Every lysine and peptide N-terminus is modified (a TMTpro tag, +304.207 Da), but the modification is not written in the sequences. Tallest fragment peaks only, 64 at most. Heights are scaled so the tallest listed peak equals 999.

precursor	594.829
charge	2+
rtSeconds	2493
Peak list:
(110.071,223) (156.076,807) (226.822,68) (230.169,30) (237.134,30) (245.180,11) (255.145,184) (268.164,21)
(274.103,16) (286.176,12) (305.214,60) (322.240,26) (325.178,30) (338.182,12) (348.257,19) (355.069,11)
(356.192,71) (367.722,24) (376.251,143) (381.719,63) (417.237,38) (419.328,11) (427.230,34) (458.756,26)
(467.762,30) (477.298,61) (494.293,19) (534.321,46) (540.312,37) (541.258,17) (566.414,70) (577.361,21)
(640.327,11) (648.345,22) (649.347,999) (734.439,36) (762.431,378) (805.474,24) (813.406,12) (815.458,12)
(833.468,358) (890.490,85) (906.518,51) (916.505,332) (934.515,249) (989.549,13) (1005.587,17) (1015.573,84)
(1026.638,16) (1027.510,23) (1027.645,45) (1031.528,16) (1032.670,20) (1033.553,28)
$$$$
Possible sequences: {"ATGDIATVH": 0.99}
Chemical formula: C45[13C]7H86N12[15N]2O17
Backbone bonds with an ion: 8 of 8
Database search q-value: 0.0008
Measured neutral mass: 1187.643 Da
Residues whose order the peaks leave open: none
Interpreted peaks:
110.07 imm(H)
156.08 y1
237.13 y2-H2O
255.15 y2
268.16 int. IAT-H2O
274.10 int. TGD
286.18 int. IAT
305.21 whole tag
338.18 y3-H2O
348.26 a1
356.19 y3
376.25 b1
427.23 y4
477.30 b2
534.32 b3
540.31 y5
649.35 b4
734.44 a5
762.43 b5
805.47 a6
813.41 y8
815.46 b6-H2O
833.47 b6
906.52 a7
916.51 b7-H2O
934.52 b7
1015.57 b8-H2O

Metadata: Proteolysis was carried out with trypsin. Spectra were acquired on Orbitrap Fusion Lumos.